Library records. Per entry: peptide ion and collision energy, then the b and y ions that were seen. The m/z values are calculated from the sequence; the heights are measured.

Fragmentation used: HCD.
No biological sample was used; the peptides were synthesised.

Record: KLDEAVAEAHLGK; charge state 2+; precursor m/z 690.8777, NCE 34
147.1128 <412> "y1+"
204.1343 <450> "y2+"
242.1863 <229> "b2+"
317.2183 <468> "y3+"
357.2133 <282> "b3+"
454.2773 <275> "y4+"
464.2427 <224> "b9++"
525.3143 <485> "y5+"
532.7722 <535> "b10++"
557.2930 <150> "b5+"
589.3142 <145> "b11++"
617.8250 <147> "b12++"
656.3614 <225> "b6+"
725.3940 <572> "y7+"
824.4625 <461> "y8+"
856.4411 <208> "b8+"
895.4996 <318> "y9+"
927.4782 <755> "b9+"
1024.5422 <183> "y10+"
1064.5371 <225> "b10+"
1139.5691 <999> "y11+"
1177.6212 <203> "b11+"
1252.6532 <597> "y12+"

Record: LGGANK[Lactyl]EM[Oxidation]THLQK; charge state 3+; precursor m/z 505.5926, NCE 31
147.1128 <461> "y1+"
171.1128 <324> "b2+"
228.1343 <119> "b3+"
275.1714 <132> "y2+"
299.1714 <44> "b4+"
307.1689 <27> "b6++"
313.6847 <12> "y5++"
387.2024 <50> "y6++"
388.2554 <149> "y3+"
445.2078 <20> "b8++"
451.7237 <64> "y7++"
525.3143 <90> "y4+"
551.7817 <126> "y8++"
564.2611 <4> "b10++"
608.8032 <288> "y9++"
613.3304 <12> "b6+"
626.3621 <131> "y5+"
644.3217 <125> "y10++"
672.8325 <342> "y11++"
684.8325 <10> "b12++"
701.3432 <999> "y12++"
773.3975 <156> "y6+"
902.4400 <147> "y7+"
1102.5562 <69> "y8+"
1127.5150 <48> "b10+"
1216.5990 <29> "y9+"

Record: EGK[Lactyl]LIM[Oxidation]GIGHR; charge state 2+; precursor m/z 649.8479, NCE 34
175.1190 <455> "y1+"
187.0713 <18> "b2+"
312.1779 <111> "y2+"
343.6738 <26> "y6++"
369.1993 <442> "y3+"
387.1874 <999> "b3+"
400.2158 <84> "y7++"
456.7578 <39> "y8++"
494.2626 <26> "b9++"
500.2715 <169> "b4+"
539.3049 <646> "y5+"
556.8159 <79> "y9++"
585.3266 <40> "y10++"
613.3555 <26> "b5+"
686.3403 <709> "y6+"
799.4243 <617> "y7+"
817.4124 <24> "b7+"
912.5084 <420> "y8+"
930.4965 <39> "b8+"

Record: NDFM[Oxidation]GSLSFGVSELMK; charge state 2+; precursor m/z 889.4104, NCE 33
147.1128 <415> "y1+"
230.0771 <643> "b2+"
278.1533 <285> "y2+"
377.1456 <970> "b3+"
391.2374 <270> "y3+"
520.2800 <212> "y4+"
524.1810 <103> "b4+"
581.2025 <62> "b5+"
607.3120 <634> "y5+"
668.2344 <57> "b6+"
706.3804 <131> "y6+"
763.4019 <671> "y7+"
910.4703 <511> "y8+"
997.5023 <969> "y9+"
1110.5863 <362> "y10+"
1197.6184 <283> "y11+"
1254.6399 <999> "y12+"
1401.6753 <255> "y13+"

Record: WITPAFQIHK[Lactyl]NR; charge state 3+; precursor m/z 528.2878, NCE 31
175.1190 <302> "y1+"
289.1619 <159> "y2+"
300.1707 <340> "b2+"
313.6721 <55> "y4++"
370.2141 <41> "y5++"
401.2183 <122> "b3+"
434.2434 <56> "y6++"
489.2780 <281> "y3+"
498.2711 <6> "b4+"
507.7776 <256> "y7++"
543.2961 <211> "y8++"
569.3082 <17> "b5+"
591.8226 <999> "y9++"
626.3369 <538> "y4+"
642.3464 <595> "y10++"
647.8508 <21> "b10++"
698.8884 <20> "y11++"
716.3766 <7> "b6+"
739.4210 <320> "y5+"
844.4352 <7> "b7+"
867.4796 <342> "y6+"
957.5193 <4> "b8+"
1014.5479 <185> "y7+"
1085.5851 <168> "y8+"
1182.6378 <58> "y9+"

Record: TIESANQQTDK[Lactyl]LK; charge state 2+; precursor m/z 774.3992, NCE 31
147.1128 <129> "y1+"
215.1390 <636> "b2+"
260.1969 <58> "y2+"
344.1816 <999> "b3+"
431.2137 <11> "b4+"
460.3130 <22> "y3+"
502.2508 <1> "b5+"
575.3399 <48> "y4+"
602.8120 <3> "y10++"
616.2937 <2> "b6+"
667.3333 <11> "y11++"
676.3876 <34> "y5+"
804.4462 <16> "y6+"
872.4108 <3> "b8+"
932.5048 <28> "y7+"
1046.5476 <33> "y8+"
1088.4855 <12> "b10+"
1117.5848 <18> "y9+"
1204.6168 <46> "y10+"
1333.6594 <37> "y11+"
1446.7434 <2> "y12+"

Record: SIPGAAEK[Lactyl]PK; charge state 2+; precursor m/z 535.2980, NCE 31
147.1128 <61> "y1+"
201.1234 <84> "b2+"
244.1656 <72> "y2+"
322.6843 <4> "y5++"
355.1976 <7> "b4+"
358.2029 <8> "y6++"
426.2347 <2> "b5+"
435.2400 <999> "y8++"
444.2816 <36> "y3+"
462.2453 <5> "b9++"
497.2718 <17> "b6+"
573.3243 <24> "y4+"
626.3144 <44> "b7+"
644.3614 <95> "y5+"
715.3985 <69> "y6+"
772.4199 <213> "y7+"
869.4727 <185> "y8+"

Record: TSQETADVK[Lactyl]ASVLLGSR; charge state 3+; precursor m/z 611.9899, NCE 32
175.1190 <559> "y1+"
189.0870 <163> "b2+"
317.1456 <68> "b3+"
319.1725 <468> "y3+"
366.2242 <14> "y7++"
432.2565 <420> "y4+"
446.1881 <95> "b4+"
501.8008 <14> "y9++"
516.7458 <193> "b9++"
545.3406 <999> "y5+"
547.2358 <53> "b5+"
552.2644 <174> "b10++"
618.2729 <59> "b6+"
644.4090 <233> "y6+"
731.4410 <605> "y7+"
733.2999 <195> "b7+"
758.3987 <173> "b14++"
802.4781 <583> "y8+"
832.3683 <192> "b8+"
1002.5942 <237> "y9+"
1101.6626 <31> "y10+"
1103.5215 <22> "b10+"
1190.5536 <9> "b11+"
1515.7900 <22> "b14+"

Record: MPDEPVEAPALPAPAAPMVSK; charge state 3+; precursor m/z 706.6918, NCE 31
147.1128 <423> "y1+"
167.1103 <17> "y3++"
234.1448 <195> "y2+"
333.2133 <28> "y3+"
352.1940 <64> "y7++"
400.7204 <874> "y8++"
473.1701 <51> "b4+"
484.7653 <12> "y10++"
541.3074 <78> "y11++"
561.3065 <458> "y5+"
570.2228 <114> "b5+"
632.3436 <172> "y6+"
703.3807 <153> "y7+"
800.4335 <999> "y8+"
869.3710 <530> "b8+"
871.4706 <294> "y9+"
887.9741 <65> "y18++"
945.4875 <102> "y19++"
966.4237 <69> "b9+"
968.5234 <473> "y10+"
1037.4608 <438> "b10+"
1081.6074 <43> "y11+"
1150.5449 <99> "b11+"
1152.6445 <47> "y12+"
1320.7344 <13> "y14+"

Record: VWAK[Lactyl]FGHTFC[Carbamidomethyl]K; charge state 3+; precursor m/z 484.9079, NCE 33
147.1128 <999> "y1+"
286.1550 <909> "b2+"
375.1736 <253> "y6++"
749.3399 <550> "y6+"

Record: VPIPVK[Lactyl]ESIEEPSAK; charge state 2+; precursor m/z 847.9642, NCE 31
147.1128 <174> "y1+"
197.1284 <999> "b2+"
218.1499 <97> "y2+"
305.1819 <17> "y3+"
310.2125 <134> "b3+"
402.2347 <312> "y4+"
407.2653 <92> "b4+"
418.2498 <8> "b7++"
461.7658 <4> "b8++"
506.3337 <36> "b5+"
531.2773 <99> "y5+"
595.3010 <23> "y10++"
644.8352 <14> "y11++"
660.3199 <114> "y6+"
693.3616 <488> "y12++"
706.4498 <6> "b6+"
749.9036 <23> "y13++"
773.4039 <29> "y7+"
798.4300 <21> "y14++"
835.4924 <47> "b7+"
860.4360 <133> "y8+"
922.5244 <13> "b8+"
989.4786 <140> "y9+"
1035.6085 <25> "b9+"
1164.6511 <25> "b10+"
1189.5947 <169> "y10+"
1288.6631 <27> "y11+"
1293.6936 <12> "b11+"
1385.7158 <389> "y12+"
1498.7999 <51> "y13+"
1595.8527 <20> "y14+"